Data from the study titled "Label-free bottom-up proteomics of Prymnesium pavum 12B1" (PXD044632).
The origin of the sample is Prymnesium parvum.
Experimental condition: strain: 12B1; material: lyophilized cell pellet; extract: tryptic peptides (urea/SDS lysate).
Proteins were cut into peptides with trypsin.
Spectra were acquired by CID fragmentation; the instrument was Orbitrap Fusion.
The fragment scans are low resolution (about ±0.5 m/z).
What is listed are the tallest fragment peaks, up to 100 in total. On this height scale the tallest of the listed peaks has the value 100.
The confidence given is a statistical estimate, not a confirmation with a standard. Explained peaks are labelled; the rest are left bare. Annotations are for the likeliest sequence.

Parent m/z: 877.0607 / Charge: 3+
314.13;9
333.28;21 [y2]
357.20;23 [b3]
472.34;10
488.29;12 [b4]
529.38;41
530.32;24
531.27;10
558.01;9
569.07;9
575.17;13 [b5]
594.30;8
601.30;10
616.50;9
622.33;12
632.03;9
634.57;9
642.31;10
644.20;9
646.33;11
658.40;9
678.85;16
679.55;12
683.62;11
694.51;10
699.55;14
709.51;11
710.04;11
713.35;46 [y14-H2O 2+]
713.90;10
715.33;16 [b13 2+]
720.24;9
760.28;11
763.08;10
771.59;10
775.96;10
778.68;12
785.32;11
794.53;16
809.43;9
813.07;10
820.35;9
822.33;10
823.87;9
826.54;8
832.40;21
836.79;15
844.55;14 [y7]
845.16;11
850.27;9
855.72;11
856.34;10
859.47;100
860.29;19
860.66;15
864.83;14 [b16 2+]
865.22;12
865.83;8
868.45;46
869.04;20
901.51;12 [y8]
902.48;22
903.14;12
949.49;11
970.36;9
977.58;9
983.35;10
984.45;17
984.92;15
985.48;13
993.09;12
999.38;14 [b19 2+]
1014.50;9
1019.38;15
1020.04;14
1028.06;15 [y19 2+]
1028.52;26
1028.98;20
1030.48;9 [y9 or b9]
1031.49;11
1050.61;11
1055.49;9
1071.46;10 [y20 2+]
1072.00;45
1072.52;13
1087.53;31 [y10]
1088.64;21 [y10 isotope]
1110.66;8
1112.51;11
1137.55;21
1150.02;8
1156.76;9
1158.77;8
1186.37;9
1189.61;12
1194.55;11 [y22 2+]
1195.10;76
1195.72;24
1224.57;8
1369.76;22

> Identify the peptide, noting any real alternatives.
LQDMSPDENRDGAIGEGPDALDWK [very high]